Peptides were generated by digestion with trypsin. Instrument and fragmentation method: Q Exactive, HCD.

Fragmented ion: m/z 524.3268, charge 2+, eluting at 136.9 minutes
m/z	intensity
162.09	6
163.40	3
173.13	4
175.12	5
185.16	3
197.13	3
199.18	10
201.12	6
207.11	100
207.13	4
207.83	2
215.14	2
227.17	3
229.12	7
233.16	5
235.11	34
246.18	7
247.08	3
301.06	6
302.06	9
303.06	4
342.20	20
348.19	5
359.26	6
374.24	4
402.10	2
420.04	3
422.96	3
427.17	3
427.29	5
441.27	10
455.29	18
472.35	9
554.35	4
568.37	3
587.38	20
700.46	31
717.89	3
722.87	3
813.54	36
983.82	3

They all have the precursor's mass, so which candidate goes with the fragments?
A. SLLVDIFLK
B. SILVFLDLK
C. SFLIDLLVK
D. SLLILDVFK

Option: C; peptide: SFLIDLLVK. b and y ions matched to peaks: 1 for A, 1 for B, 8 for C and 2 for D.

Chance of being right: 0.99
Fragment matches: 246.18: y2, 359.26: y3, 472.35: y4, 587.38: y5, 700.46: y6, 813.54: y7, 235.11: b2, 348.19: b3, 207.11: a2, 199.18: int LI-CO, 201.12: int ID-CO, 227.17: int LI, 229.12: int ID, 342.20: int LID, 374.24: int FLI, 441.27: int DLLV, 455.29: int LIDL